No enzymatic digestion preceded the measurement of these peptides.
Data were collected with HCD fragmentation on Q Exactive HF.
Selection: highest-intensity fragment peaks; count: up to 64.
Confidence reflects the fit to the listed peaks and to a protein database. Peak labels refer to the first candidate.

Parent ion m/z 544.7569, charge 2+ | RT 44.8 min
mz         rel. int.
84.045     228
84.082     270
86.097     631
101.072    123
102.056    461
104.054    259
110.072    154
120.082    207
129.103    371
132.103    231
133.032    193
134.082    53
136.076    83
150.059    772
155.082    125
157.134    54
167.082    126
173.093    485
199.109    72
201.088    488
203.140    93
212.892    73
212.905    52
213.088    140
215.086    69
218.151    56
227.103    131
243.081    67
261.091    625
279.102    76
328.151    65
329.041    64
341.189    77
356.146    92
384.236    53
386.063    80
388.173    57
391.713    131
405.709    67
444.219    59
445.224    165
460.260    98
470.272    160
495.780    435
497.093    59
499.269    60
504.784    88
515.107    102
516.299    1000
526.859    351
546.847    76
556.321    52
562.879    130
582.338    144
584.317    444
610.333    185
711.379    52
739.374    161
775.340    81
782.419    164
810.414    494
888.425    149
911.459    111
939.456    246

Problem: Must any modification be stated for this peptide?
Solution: No, none.

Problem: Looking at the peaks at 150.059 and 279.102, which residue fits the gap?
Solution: The observed gap, 129.043, agrees with the residue mass of glutamate (E), 129.043.

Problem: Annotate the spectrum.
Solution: imm(E-H2O) at 84.045, imm(L/I) at 86.097, imm(E) at 102.056, imm(M) at 104.054, y1 at 150.059, a2 at 173.093, PE-CO internal at 199.109, b2 at 201.088, PE internal at 227.103, y2-H2O at 261.091, y2 at 279.102, b6++ at 341.189, PEE internal at 356.146, LRN internal at 384.236, y6++ at 388.173, b7++ at 405.709, b4 at 470.272, a5 at 556.321, b5 at 584.317, y6 at 775.340, a7 at 782.419, b7 at 810.414, y7 at 888.425, a8 at 911.459, b8 at 939.456

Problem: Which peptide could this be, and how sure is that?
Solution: AELRNPEEM
ID confidence: confident, 99%

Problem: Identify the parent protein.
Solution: Tubulin-specific chaperone D (TBCD, Q9BTW9), residues 762 to 770.

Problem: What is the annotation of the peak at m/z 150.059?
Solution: Peak at m/z 150.059, assigned y1: the last residue (M), charge 1+.

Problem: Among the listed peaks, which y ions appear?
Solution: y1, y2, y6 and y7.